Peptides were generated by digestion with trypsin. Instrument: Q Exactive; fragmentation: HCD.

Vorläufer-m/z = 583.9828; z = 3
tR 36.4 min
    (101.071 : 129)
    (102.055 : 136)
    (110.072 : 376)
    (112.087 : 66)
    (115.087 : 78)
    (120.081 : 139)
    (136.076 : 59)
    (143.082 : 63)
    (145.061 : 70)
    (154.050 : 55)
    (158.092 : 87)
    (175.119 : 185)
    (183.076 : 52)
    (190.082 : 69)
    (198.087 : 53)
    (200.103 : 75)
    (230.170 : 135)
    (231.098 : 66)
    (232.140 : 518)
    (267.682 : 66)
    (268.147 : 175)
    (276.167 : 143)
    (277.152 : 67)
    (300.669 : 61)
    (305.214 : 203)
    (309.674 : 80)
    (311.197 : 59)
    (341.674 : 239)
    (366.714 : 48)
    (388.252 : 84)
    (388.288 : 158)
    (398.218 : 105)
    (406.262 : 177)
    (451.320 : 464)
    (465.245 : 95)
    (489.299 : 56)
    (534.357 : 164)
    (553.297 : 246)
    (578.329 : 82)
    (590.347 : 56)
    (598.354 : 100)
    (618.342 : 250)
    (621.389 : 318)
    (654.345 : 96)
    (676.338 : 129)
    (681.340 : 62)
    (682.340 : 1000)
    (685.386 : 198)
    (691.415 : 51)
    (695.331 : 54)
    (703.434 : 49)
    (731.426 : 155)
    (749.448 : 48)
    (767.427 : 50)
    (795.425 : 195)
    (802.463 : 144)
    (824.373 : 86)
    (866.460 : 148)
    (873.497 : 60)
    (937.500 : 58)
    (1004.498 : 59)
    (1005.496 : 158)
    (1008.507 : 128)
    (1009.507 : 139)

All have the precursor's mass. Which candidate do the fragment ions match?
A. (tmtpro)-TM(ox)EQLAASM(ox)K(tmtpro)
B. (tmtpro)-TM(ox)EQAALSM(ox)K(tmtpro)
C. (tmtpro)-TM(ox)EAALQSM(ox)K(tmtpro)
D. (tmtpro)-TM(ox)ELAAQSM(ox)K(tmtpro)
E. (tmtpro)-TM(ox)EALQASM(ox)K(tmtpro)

(tmtpro)-TM(ox)ELAAQSM(ox)K(tmtpro), option D. Matches (b and y ions) = 6 for A, 6 for B, 7 for C, 9 for D and 7 for E.

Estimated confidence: confident, 99%
Identified fragments:
  101.071 Imm-Q
  102.055 Imm-E
  305.214 tag ion
  398.218 y4-H2O++
  406.262 b1
  451.320 y1
  489.299 b2-CH4SO
  534.357 y2-CH4SO
  553.297 b2
  598.354 y2
  618.342 b3-CH4SO
  621.389 y3-CH4SO
  654.345 a3
  682.340 b3
  685.386 y3
  731.426 b4-CH4SO
  749.448 y4-CH4SO
  767.427 a4
  795.425 b4
  802.463 b5-CH4SO
  866.460 b5
  873.497 b6-CH4SO
  937.500 b6